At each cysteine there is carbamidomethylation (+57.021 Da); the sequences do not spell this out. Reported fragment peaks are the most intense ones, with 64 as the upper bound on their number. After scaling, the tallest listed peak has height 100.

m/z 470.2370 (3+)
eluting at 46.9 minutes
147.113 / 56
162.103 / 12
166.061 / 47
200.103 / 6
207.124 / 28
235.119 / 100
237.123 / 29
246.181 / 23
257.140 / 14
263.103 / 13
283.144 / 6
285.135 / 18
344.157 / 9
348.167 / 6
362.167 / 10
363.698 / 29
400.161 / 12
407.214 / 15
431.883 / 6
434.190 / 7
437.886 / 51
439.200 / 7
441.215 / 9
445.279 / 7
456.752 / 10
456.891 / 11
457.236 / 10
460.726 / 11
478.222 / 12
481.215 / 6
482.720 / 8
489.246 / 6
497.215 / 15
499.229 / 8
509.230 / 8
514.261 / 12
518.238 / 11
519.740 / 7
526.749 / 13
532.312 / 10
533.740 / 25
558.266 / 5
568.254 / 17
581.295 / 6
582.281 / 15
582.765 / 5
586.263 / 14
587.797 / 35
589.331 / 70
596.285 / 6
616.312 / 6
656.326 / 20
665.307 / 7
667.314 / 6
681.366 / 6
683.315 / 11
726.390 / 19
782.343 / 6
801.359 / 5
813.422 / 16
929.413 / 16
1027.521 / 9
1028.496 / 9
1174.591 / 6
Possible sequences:
#1 PHFDVSHGSAQVK: high
Molecular formula: C62H93N19O19 | Theoretical neutral mass: 1407.6895 Da | Mass error: -0.2 ppm | Order not fixed by the main ion series: none
Interpreted peaks:
| m/z | ion |
|---|---|
| 147.11 | y1+ |
| 246.18 | y2+ |
| 445.28 | y4+ |
| 532.31 | y5+ |
| 589.33 | y6+ |
| 726.39 | y7+ |
| 363.70 | y7++ |
| 813.42 | y8+ |
| 407.21 | y8++ |
| 456.75 | y9++ |
| 1027.52 | y10+ |
| 514.26 | y10++ |
| 1174.59 | y11+ |
| 587.80 | y11++ |
| 656.33 | y12++ |
| 437.89 | y12+++ |
| 235.12 | b2+ |
| 497.22 | b4+ |
| 596.29 | b5+ |
| 683.32 | b6+ |
| 439.20 | b8++ |
| 482.72 | b9++ |
| 518.24 | b10++ |
| 665.31 | b6-H2O+ |
| 509.23 | b10-H2O++ |
| 207.12 | a2+ |
| 200.10 | int. AQ |
| 257.14 | int. HF-CO |
| 263.10 | int. FD |
| 285.14 | int. HF |
| 344.16 | int. GSAQ |
| 400.16 | int. HFD |
| 499.23 | int. HFDV |

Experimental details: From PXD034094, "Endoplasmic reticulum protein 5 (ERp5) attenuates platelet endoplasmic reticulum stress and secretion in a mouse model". The biological source of the sample is Mus musculus. The study asks how loss of the intracellular protein disulphide isomerase ERp5 (Pdia6) affects platelet ER stress and secretion, using mice with a platelet-specific ERp5 knockout (Pf4Cre+/ERp5fl/fl) and wild-type controls. Platelet lysates and thrombin-activated releasates were profiled by label-free proteomics. The sample: genotype: wild type; material: platelet releasate; treatment: thrombin 0.5 U/ml; time: 5 min; sex: male. The proteins had been digested by trypsin. Instrument: Q Exactive HF (fragmentation by HCD).